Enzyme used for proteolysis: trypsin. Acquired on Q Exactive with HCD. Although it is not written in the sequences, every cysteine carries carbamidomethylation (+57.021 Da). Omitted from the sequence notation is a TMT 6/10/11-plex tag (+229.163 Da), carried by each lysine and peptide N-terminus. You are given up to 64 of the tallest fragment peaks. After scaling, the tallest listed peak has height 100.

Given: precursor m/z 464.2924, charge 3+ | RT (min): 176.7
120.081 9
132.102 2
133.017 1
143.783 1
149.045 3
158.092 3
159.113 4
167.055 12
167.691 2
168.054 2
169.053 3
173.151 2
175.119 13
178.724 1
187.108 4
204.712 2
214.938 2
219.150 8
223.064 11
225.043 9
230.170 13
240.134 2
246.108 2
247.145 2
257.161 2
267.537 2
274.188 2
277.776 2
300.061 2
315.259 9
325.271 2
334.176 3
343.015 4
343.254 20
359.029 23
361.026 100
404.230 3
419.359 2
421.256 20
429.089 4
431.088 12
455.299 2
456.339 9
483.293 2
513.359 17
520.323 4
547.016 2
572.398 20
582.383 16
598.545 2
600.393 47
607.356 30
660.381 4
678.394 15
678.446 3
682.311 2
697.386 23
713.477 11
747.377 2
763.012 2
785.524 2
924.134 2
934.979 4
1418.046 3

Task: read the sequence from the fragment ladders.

The uncharged mass of the precursor at m/z 464.2924 (3+) is 1389.855 Da.

y ions read from the C-terminal end; the starting point is water plus a proton (19.018):
y1 175.119: +156.101 = R
y2 274.188: +99.069 = V
y3 421.256: +147.068 = F
y4 520.323: +99.067 = V
y5 607.356: +87.033 = S
y6 678.394: +71.038 = A
Remaining mass between the last y ion and MH+: 712.47 = a gap of unknown composition

The b ladder begins at 1.007 (a proton) and is read from the N-terminus:
b1 343.254: +342.247 = L/I with the terminal +229.16
b2 456.339: +113.085 = L/I
b3 513.359: +57.020 = G
b4 600.393: +87.034 = S
b5 713.477: +113.084 = L/I

The matching sequence is LLGSLASVFVR, which has a calculated mass of 1389.855 Da. The ladders do not distinguish L from I.

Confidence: very high
Annotation: {"600.393": "b4", "607.356": "y5", "343.254": "b1", "421.256": "y3", "572.398": "a4", "513.359": "b3", "582.383": "b4-H2O", "678.394": "y6", "175.119": "y1", "230.170": "tag ion", "713.477": "b5", "456.339": "b2", "315.259": "a1", "120.081": "immonium F", "219.150": "int. VF-CO", "159.113": "int. SV-CO", "187.108": "int. SV", "660.381": "y6-H2O", "520.323": "y4", "334.176": "int. SVF", "404.230": "y3-NH3", "158.092": "y1-NH3", "257.161": "y2-NH3", "274.188": "y2", "247.145": "int. VF"}